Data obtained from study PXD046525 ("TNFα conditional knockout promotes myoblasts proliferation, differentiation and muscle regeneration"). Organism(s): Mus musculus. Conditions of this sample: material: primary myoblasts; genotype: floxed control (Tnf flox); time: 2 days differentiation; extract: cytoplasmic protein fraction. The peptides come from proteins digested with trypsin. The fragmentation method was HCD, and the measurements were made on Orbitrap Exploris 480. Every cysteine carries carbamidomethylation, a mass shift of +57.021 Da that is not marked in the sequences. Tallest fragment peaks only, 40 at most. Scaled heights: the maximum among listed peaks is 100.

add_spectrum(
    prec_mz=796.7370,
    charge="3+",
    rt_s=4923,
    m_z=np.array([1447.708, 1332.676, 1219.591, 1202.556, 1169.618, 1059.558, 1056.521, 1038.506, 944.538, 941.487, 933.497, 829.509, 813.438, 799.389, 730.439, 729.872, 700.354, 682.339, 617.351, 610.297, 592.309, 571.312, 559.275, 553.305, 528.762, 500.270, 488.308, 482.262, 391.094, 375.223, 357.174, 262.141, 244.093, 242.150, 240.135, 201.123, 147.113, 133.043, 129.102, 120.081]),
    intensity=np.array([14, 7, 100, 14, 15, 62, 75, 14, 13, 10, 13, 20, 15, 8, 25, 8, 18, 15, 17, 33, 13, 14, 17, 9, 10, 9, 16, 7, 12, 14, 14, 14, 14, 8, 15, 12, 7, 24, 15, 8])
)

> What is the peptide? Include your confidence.
1. EKIEAELQDICN[Deamidated]DVLELLDK, probability 99%

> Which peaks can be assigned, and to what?
129.10 [y1-18], 133.04 [C(cam) immonium], 147.11 [y1], 240.14 [b2-18], 242.15 [LQ internal], 244.09 [QD internal], 262.14 [y2], 375.22 [y3], 391.09 [CN[Deamidated]D internal], 482.26 [b4-18], 488.31 [y4], 500.27 [b4], 528.76 [b9(2+)], 553.31 [b5-18], 571.31 [b5], 610.30 [y10(2+)], 617.35 [y5], 682.34 [b6-18], 700.35 [b6], 730.44 [y6], 813.44 [b7], 829.51 [y7], 941.49 [b8], 944.54 [y8], 1038.51 [b9-18], 1056.52 [b9], 1059.56 [y9], 1169.62 [b10], 1202.56 [y10-17], 1219.59 [y10], 1332.68 [y11], 1447.71 [y12]

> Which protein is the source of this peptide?
14-3-3 protein beta/alpha (Ywhab, Q9CQV8), residues 86 to 105.

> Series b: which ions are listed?
b4, b5, b6, b7, b8, b9 and b10.

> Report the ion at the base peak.
m/z 1219.591, ion y10, the last 10 residues (CNDVLELLDK), charge 1+.

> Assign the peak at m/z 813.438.
The ion b7 gives the peak at m/z 813.438; it corresponds to the first 7 residues (EKIEAEL), charge 1+.